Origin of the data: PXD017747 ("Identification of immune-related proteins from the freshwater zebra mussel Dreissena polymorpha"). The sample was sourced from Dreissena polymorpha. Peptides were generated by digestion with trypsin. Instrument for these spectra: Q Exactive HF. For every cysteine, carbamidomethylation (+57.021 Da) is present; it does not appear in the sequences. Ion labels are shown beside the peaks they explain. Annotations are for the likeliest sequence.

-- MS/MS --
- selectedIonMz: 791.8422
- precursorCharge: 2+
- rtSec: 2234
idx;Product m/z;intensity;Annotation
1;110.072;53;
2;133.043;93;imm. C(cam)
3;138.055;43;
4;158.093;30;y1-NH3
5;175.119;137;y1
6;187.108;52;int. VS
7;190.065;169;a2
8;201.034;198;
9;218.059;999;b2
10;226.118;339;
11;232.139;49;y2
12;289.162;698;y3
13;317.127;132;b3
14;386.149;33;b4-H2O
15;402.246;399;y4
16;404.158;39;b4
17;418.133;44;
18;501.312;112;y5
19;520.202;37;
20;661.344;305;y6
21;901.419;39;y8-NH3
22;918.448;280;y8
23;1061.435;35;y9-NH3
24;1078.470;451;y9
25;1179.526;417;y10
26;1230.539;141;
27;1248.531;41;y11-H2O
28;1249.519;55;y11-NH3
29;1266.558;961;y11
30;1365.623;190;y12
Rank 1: GCVSTCQECVIGGR (99%)
Modifications: only the fixed ones
Molecular formula: C60H103N21O23S3
Precursor mass error: +0.0 ppm
Bonds covered: 11 of 13
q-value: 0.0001
Protein match: Uncharacterized protein (DPMN_031324, A0A9D4RH80)
Protein's organism: Dreissena polymorpha
Observed mass: 1581.670 Da
Residues the ladder does not order: G1-C2, Q7-E8